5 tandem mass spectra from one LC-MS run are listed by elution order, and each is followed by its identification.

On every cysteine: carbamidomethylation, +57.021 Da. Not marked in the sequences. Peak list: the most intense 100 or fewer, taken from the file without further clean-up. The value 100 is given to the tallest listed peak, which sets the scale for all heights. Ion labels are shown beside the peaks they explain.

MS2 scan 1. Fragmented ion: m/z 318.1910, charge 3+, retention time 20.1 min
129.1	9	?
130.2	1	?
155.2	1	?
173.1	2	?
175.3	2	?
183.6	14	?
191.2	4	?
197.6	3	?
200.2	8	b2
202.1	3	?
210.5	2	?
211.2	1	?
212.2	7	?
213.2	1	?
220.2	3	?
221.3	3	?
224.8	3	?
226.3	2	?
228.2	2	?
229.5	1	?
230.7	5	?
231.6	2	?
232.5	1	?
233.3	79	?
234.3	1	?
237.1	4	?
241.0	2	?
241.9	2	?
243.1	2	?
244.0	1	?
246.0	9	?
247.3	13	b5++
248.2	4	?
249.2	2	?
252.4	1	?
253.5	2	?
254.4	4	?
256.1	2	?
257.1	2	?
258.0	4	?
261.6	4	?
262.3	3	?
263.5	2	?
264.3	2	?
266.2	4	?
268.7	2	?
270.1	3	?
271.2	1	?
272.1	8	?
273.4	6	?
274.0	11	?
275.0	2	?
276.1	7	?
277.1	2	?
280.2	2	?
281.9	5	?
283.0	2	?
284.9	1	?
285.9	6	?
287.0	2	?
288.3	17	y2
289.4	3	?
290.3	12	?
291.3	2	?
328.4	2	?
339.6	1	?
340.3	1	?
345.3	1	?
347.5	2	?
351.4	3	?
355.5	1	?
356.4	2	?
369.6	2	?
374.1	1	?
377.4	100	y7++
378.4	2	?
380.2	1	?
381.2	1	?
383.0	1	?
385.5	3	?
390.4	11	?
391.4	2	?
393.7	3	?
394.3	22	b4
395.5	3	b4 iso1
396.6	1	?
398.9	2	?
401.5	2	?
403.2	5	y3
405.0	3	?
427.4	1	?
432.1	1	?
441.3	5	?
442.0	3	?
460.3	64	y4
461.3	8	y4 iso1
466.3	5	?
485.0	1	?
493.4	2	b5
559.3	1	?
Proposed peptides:
#1 AKPPVGDLR, probability 99%

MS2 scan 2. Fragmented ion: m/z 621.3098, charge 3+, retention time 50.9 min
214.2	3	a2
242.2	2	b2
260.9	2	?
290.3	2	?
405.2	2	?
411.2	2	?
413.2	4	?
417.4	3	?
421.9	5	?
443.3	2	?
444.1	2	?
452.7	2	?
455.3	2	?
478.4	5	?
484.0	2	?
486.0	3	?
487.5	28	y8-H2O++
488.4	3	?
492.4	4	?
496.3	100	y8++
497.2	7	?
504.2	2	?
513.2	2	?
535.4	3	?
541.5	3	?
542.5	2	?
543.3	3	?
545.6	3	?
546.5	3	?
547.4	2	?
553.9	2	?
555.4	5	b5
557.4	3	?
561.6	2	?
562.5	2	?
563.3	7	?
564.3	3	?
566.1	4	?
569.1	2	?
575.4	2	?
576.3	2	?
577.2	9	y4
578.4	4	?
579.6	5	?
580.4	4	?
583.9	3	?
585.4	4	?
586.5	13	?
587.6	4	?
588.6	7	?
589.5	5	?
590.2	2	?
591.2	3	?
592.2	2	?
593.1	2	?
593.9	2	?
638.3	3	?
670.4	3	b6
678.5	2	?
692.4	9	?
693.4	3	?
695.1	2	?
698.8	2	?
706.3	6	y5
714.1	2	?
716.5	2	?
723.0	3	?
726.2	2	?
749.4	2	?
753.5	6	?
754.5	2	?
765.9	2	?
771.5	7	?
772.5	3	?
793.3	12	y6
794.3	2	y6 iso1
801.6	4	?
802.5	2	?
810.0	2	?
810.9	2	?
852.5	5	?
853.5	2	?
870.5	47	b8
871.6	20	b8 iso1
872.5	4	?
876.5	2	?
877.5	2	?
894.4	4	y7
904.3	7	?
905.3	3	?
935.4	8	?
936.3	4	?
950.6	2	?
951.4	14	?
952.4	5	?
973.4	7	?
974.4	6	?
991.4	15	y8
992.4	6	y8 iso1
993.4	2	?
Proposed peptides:
#1 LKAELDTVPTSECNQR as its M+1 isotope, probability 99%

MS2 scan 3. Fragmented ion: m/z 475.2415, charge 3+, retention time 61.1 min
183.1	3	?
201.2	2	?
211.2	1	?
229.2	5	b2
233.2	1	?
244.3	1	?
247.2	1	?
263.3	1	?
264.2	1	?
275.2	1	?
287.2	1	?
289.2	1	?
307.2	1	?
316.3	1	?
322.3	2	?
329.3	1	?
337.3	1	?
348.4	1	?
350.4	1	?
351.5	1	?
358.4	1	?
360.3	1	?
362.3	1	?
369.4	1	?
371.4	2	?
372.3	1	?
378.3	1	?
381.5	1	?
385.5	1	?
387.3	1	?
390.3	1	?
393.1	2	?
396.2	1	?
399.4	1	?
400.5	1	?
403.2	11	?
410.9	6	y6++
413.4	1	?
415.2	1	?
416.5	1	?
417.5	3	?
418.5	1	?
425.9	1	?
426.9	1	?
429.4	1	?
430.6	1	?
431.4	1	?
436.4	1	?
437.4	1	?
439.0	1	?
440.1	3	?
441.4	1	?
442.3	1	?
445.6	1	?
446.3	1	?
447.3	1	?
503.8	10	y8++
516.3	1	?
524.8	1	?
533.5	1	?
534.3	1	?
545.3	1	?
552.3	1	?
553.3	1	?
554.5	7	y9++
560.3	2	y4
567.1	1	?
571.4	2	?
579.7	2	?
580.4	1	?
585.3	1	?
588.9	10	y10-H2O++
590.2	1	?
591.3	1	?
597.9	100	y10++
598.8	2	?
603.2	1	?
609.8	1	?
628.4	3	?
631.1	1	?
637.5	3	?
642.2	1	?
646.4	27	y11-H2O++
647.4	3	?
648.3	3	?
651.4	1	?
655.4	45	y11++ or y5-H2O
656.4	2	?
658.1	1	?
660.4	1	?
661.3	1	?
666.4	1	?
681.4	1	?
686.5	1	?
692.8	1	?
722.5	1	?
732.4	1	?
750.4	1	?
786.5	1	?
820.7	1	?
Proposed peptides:
#1 LDSTADFICRPK as its M+1 isotope, probability 99%

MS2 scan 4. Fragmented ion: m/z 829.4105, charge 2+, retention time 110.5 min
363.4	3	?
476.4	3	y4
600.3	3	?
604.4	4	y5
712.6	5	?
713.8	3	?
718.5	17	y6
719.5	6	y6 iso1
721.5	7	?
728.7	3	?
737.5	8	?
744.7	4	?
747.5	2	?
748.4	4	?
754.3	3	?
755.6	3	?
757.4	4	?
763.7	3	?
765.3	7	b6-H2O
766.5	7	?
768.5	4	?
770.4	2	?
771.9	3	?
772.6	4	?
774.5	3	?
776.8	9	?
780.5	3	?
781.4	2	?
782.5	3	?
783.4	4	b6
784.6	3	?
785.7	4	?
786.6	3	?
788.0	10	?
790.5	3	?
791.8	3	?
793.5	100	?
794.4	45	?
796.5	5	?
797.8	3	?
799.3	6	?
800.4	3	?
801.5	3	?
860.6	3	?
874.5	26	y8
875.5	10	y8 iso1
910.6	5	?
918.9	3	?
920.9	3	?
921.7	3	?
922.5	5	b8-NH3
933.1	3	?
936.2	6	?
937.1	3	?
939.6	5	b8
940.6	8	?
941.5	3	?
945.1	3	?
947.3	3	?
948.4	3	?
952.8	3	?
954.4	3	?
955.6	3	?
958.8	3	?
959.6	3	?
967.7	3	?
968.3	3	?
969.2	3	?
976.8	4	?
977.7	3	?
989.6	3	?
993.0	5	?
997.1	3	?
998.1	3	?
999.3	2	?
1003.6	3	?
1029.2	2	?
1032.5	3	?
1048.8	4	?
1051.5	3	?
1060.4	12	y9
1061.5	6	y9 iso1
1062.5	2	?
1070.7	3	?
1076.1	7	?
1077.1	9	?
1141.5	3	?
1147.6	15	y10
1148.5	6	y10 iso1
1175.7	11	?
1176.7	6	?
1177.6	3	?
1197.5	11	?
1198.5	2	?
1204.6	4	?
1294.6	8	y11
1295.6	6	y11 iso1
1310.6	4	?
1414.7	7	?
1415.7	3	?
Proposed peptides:
#1 NTFFSWGVNQTSLR as its M+1 isotope, probability 99%

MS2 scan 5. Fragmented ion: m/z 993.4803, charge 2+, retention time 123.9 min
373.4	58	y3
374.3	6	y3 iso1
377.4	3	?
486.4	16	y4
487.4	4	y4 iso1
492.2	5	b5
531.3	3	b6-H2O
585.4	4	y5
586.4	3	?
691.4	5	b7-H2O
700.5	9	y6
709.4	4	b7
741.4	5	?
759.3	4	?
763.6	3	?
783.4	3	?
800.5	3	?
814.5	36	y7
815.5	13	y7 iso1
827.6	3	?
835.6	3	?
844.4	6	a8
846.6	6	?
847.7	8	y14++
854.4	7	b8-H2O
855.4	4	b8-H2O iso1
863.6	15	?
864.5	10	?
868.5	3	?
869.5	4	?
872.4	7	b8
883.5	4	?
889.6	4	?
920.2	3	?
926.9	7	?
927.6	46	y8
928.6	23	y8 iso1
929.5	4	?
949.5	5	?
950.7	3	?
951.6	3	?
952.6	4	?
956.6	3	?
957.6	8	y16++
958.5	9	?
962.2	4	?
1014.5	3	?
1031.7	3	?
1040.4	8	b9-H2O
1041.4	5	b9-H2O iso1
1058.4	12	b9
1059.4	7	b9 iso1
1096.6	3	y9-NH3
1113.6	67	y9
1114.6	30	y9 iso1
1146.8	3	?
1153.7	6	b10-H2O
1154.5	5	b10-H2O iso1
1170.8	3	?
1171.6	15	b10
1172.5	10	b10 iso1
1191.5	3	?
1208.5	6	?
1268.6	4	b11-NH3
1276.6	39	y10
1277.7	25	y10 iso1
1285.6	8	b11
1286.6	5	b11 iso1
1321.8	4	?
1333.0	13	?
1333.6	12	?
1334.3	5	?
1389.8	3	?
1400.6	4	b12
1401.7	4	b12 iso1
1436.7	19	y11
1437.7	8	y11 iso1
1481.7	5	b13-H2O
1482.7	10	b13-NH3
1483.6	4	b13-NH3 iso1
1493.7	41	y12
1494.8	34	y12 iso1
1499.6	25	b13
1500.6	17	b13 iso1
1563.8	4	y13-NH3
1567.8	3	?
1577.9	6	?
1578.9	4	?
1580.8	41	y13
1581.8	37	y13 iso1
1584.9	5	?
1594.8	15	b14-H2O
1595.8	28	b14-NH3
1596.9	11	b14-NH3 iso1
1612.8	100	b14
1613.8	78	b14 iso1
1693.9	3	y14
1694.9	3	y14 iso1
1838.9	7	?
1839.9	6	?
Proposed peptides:
#1 AGYLSGCYWLNDVLPEK as its M+1 isotope, probability 99%

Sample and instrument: The sample was prepared from Drosophila melanogaster. Experimental condition: material: whole larvae; genotype: act-Gal4, Gal80ts > UAS-Ihog-RFP; treatment: RFP-Trap pull-down of Ihog-RFP; time: 18 h transgene expression; extract: RFP-Trap immunoprecipitate. The digesting enzyme was trypsin. The peptide ions were fragmented by CID; the mass spectrometer was LTQ Orbitrap Velos. Fragment m/z values are accurate only to about 0.5.